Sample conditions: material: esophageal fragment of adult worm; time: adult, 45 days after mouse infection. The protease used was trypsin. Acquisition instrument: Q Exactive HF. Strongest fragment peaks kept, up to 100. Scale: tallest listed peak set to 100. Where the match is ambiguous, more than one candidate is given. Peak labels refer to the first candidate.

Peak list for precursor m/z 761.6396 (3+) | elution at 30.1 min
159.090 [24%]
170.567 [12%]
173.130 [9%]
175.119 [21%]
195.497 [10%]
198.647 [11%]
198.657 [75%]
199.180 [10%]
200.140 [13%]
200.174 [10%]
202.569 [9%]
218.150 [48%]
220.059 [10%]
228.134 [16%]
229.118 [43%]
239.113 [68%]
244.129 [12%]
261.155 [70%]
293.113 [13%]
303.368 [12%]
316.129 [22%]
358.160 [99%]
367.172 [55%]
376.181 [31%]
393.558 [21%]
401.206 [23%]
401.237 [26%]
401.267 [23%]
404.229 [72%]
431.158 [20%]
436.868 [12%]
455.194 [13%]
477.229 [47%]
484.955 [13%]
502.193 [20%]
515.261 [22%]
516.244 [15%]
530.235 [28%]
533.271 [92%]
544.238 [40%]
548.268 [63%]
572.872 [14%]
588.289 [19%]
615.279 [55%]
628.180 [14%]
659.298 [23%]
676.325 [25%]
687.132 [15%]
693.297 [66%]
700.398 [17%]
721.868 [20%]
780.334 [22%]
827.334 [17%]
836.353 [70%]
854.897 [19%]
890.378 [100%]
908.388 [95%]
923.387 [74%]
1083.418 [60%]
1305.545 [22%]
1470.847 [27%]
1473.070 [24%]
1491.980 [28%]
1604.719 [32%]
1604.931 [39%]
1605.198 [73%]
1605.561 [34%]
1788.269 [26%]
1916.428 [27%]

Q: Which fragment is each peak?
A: 890.378 = b7-H2O+, 908.388 = b7+, 923.387 = y8+, 261.155 = y2+, 836.353 = y7+, 239.113 = b2+, 693.297 = b5+, 548.268 = y5+, 1083.418 = y9+, 367.172 = b3+, 477.229 = y4+, 376.181 = y3+, 530.235 = b4+, 676.325 = y6+, 659.298 = y6-NH3+, 780.334 = b6+, 455.194 = internal QYY, 244.129 = y2-NH3+

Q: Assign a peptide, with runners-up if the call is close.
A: THQYYSQYEC[Carbamidomethyl]SC[Carbamidomethyl]QATDNK
Reliability: 99%
Alternatives: none close

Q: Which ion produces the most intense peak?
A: m/z 890.378: b7-H2O+, the first 7 residues (THQYYSQ), charge 1+ after loss of water.

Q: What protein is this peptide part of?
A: 200-kDa GPI-anchored surface glycoprotein (A0A3Q0KCT5), residues 445 to 462 (shared; other genes: 1).

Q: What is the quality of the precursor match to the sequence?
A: The error is -1.5 ppm, given a calculated m/z of 761.6408.